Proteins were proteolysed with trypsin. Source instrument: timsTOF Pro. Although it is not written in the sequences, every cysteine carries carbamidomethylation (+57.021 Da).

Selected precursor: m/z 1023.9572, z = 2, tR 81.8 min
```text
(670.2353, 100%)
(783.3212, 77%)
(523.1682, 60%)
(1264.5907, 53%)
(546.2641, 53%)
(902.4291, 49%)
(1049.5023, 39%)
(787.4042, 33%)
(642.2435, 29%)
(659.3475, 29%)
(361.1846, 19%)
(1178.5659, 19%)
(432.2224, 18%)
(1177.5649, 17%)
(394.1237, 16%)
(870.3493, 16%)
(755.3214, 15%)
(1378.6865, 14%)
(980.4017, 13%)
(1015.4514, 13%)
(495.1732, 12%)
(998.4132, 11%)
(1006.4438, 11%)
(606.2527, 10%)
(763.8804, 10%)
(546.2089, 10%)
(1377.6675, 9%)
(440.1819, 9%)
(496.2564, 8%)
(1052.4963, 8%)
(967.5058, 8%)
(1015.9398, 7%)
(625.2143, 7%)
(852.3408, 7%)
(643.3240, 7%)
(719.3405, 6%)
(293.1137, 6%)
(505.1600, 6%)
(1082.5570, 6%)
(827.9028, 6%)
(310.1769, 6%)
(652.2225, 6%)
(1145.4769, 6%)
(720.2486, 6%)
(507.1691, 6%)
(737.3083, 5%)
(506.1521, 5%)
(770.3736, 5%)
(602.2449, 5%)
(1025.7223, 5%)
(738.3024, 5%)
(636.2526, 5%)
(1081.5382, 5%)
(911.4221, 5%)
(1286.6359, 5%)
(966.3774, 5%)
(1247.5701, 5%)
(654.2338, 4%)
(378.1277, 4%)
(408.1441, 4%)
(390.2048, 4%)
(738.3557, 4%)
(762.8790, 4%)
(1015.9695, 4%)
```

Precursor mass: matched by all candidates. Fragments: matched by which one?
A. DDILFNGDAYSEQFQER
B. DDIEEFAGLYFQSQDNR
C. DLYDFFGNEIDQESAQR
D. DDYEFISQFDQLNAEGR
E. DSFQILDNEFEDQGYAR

D, that is, DDYEFISQFDQLNAEGR. b and y ion matches: 1 for A, 0 for B, 0 for C, 18 for D and 0 for E.

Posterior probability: 0.99
Ions assigned:
* 293.11 = int(YE)
* 361.18 = y(3)
* 390.20 = int(EFI)
* 394.12 = b(3)
* 432.22 = y(4)
* 440.18 = int(YEF)
* 495.17 = a(4)
* 505.16 = b(4)-H2O
* 523.17 = b(4)
* 546.26 = y(5)
* 642.24 = a(5)
* 652.22 = b(5)-H2O
* 659.35 = y(6)
* 670.24 = b(5)
* 755.32 = a(6)
* 762.88 = y(13)^2+
* 770.37 = y(7)-NH3
* 783.32 = b(6)
* 787.40 = y(7)
* 852.34 = b(7)-H2O
* 870.35 = b(7)
* 902.43 = y(8)
* 980.40 = b(8)-H2O
* 998.41 = b(8)
* 1015.45 = parent-NH3^2+
* 1049.50 = y(9)
* 1145.48 = b(9)
* 1177.56 = y(10)
* 1178.57 = y(10) M+1
* 1247.57 = y(11)-NH3
* 1264.59 = y(11)
* 1377.67 = y(12)